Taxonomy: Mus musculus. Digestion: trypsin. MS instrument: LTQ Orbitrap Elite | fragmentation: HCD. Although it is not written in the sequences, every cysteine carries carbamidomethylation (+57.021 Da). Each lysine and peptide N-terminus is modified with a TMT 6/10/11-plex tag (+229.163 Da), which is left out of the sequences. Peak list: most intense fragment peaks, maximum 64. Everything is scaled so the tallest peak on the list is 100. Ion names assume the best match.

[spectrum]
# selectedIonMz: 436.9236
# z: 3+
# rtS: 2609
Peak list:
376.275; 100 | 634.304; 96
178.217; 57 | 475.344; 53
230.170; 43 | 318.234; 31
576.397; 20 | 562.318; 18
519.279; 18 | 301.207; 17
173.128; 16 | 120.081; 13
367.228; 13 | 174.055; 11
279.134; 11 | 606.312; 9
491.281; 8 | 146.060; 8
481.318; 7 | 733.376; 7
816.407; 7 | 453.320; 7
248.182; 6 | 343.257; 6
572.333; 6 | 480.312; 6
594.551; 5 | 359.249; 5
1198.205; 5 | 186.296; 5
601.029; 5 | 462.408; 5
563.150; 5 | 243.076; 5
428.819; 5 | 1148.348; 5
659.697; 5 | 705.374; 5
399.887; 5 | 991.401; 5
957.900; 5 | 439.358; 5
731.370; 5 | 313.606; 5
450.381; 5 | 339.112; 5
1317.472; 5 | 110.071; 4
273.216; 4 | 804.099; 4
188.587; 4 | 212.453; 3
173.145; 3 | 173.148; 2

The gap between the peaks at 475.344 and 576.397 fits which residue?
The gap comes to 101.053. The residue that fits is threonine (T), residue mass 101.048.

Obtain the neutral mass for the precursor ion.
1307.749 Da; that is (m/z − 1.00728) times 3.

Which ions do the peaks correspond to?
376.275 is y1; 634.304 is b3; 475.344 is y2; 230.170 is cleaved tag; 576.397 is y3; 519.279 is b2; 301.207 is b1; 606.312 is a3; 491.281 is a2; 733.376 is b4; 816.407 is b5-H2O; 359.249 is y1-NH3; 705.374 is a4; 273.216 is a1

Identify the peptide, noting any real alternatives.
AW[Dioxidation]DVTVK, probability 90%

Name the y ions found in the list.
y1, y2 and y3.

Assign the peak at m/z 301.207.
Peak m/z 301.207 -> b1: the first residue (A), charge 1+.

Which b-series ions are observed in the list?
b1, b2, b3 and b4.